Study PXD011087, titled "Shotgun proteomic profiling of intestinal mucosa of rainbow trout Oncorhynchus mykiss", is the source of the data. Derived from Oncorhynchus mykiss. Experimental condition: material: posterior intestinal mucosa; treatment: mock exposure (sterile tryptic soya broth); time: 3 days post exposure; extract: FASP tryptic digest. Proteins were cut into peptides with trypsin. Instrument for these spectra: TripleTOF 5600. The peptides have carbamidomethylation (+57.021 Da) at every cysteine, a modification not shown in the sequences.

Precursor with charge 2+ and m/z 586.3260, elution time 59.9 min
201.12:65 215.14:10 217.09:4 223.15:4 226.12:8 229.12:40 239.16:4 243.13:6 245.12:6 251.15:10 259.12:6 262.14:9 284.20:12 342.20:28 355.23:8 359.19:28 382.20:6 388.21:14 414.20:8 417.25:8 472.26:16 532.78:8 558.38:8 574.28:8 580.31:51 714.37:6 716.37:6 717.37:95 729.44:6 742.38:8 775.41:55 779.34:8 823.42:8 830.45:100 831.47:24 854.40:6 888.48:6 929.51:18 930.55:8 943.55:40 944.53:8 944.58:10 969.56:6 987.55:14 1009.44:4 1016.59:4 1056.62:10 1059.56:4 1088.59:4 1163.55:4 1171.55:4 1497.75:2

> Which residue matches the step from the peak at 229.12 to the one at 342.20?
Between the peaks lies a gap of 113.08, matching leucine or isoleucine (L/I), for which the residue mass is 113.08.

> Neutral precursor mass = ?
Applying (m/z − 1.00728) × 2 yields 1170.637 Da.

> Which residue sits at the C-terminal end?
Arginine, written R.

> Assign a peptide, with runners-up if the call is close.
DIILHYLER
Certainty: very high

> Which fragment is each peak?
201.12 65 a2
215.14 10 none
217.09 4 none
223.15 4 none
226.12 8 none
229.12 40 b2
239.16 4 none
243.13 6 none
245.12 6 none
251.15 10 internal-LH
259.12 6 none
262.14 9 none
284.20 12 none
342.20 28 b3
355.23 8 none
359.19 28 y5^2
382.20 6 none
388.21 14 none
414.20 8 none
417.25 8 y3
472.26 16 y7^2
532.78 8 none
558.38 8 none
574.28 8 none
580.31 51 y4
714.37 6 none
716.37 6 none
717.37 95 y5
729.44 6 none
742.38 8 none
775.41 55 none
779.34 8 none
823.42 8 none
830.45 100 y6
831.47 24 none
854.40 6 none
888.48 6 none
929.51 18 none
930.55 8 none
943.55 40 y7
944.53 8 none
944.58 10 none
969.56 6 none
987.55 14 none
1009.44 4 none
1016.59 4 none
1056.62 10 y8
1059.56 4 none
1088.59 4 none
1163.55 4 none
1171.55 4 none
1497.75 2 none

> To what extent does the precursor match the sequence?
The computed m/z is 586.3271; the error is therefore -1.9 ppm.

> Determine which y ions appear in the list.
y3, y4, y5, y6, y7 and y8.

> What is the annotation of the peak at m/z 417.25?
m/z 417.25 = y3; the last 3 residues (LER), charge 1+.

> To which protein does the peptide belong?
Zgc:162396 (LOC110520216, A0A8C7Q995), residues 28 to 36; it is shared, with other genes numbering 1.